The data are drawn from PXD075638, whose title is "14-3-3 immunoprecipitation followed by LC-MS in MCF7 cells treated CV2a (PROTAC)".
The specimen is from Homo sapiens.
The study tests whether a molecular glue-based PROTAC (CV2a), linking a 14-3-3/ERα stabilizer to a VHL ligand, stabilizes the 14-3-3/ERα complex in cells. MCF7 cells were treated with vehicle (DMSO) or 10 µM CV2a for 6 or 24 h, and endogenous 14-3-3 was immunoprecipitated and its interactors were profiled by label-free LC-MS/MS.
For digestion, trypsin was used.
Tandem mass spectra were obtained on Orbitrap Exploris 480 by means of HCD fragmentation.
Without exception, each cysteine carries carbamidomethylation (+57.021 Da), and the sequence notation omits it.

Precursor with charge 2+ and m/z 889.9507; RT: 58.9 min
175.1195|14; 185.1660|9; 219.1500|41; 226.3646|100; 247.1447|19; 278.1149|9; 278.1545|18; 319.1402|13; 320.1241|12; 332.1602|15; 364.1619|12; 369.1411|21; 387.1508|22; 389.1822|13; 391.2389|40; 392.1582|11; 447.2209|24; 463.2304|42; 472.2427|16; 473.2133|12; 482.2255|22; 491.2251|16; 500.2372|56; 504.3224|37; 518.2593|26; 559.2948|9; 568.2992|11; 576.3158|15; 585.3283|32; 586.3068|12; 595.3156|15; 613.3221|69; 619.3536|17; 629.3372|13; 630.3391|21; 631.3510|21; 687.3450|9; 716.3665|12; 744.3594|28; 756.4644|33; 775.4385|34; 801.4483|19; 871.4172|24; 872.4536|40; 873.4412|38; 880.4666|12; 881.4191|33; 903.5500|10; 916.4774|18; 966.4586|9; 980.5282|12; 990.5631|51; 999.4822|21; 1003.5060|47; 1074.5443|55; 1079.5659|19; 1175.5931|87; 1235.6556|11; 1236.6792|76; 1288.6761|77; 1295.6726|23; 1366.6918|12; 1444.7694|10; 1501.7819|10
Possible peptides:
* GGYGGVLTASDGLLAGNEK (99%)
PTMs: none | Precursor error: +1.2 ppm | Backbone bonds with an ion: 12 of 18 | Organism: Homo sapiens
Interpreted peaks: 278.1149: b3, 364.1619: a5, 392.1582: b5, 447.2209: y4, 463.2304: a6, 473.2133: b6-H2O, 491.2251: b6, 518.2593: y5, 586.3068: b7-H2O, 631.3510: y6, 687.3450: b8-H2O, 801.4483: y8, 916.4774: y9, 1003.5060: y10, 1074.5443: y11, 1175.5931: y12, 1288.6761: y13, 1444.7694: y15, 1501.7819: y16